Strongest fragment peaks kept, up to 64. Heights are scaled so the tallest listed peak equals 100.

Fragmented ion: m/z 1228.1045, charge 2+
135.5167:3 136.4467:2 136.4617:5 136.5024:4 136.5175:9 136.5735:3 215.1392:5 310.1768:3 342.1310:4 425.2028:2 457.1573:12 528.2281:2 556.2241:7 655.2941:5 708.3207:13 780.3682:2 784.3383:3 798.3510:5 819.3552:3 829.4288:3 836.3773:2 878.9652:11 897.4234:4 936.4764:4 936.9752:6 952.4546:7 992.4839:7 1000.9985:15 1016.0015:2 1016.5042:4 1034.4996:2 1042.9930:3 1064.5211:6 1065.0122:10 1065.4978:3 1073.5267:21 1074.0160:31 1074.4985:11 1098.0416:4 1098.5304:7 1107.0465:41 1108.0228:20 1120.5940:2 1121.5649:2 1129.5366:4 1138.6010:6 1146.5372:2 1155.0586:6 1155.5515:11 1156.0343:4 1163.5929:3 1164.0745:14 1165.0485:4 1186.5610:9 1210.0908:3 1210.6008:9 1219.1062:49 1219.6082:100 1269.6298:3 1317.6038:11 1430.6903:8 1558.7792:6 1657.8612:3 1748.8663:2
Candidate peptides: {"EIPDEDVVKIMGHRQPGEDYK": 0.99}
PTMs: none
Molecular formula: C106H167N29O36S
Theoretical neutral mass: 2454.1849 Da
Mass error: +3.9 ppm
Explained intensity: 74%
Protein: Methyl-coenzyme M reductase subunit gamma (mcrG, Q6LWZ6)
Protein's organism: Methanococcus maripaludis
Neutral mass: 2454.194 Da
Stretches of unproven order: P3-D4, P16-E18
Annotated peaks: 215.1392 = a2, 310.1768 = y2, 342.1310 = internal PDE, 425.2028 = y3, 457.1573 = internal PDED, 556.2241 = internal PDEDV, 655.2941 = internal PDEDVV, 708.3207 = y6, 798.3510 = b7, 819.3552 = y7-NH3, 829.4288 = y14 2+, 836.3773 = y7, 878.9652 = y15 2+, 897.4234 = b8, 936.4764 = y16 2+, 936.9752 = y16 2+ M+1, 992.4839 = y8, 1000.9985 = y17 2+, 1016.0015 = b18 2+, 1016.5042 = b18 2+ M+1, 1064.5211 = b19-H2O 2+, 1065.0122 = b19-NH3 2+, 1073.5267 = b19 2+, 1098.0416 = y19-H2O 2+, 1098.5304 = y19-NH3 2+, 1107.0465 = y19 2+, 1120.5940 = b10-H2O, 1121.5649 = b10-NH3, 1129.5366 = y9, 1138.6010 = b10, 1146.5372 = b20-NH3 2+, 1155.0586 = b20 2+, 1155.5515 = b20 2+ M+1, 1163.5929 = y20 2+, 1186.5610 = y10, 1219.1062 = parent-H2O 2+, 1219.6082 = parent-H2O 2+ M+1, 1269.6298 = b11, 1317.6038 = y11, 1430.6903 = y12, 1558.7792 = y13, 1657.8612 = y14

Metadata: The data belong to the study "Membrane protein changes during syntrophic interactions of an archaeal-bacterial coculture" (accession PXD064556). Species listed for the study: Nitratidesulfovibrio vulgaris str. Hildenborough and Methanococcus maripaludis S2. Recorded for this sample: treatment: monoculture; material: whole cells; medium: CCMA medium, anaerobic, 37 °C; time: stationary phase. Enzyme used for proteolysis: trypsin. Precursors were fragmented using HCD; instrument: Orbitrap Exploris 480.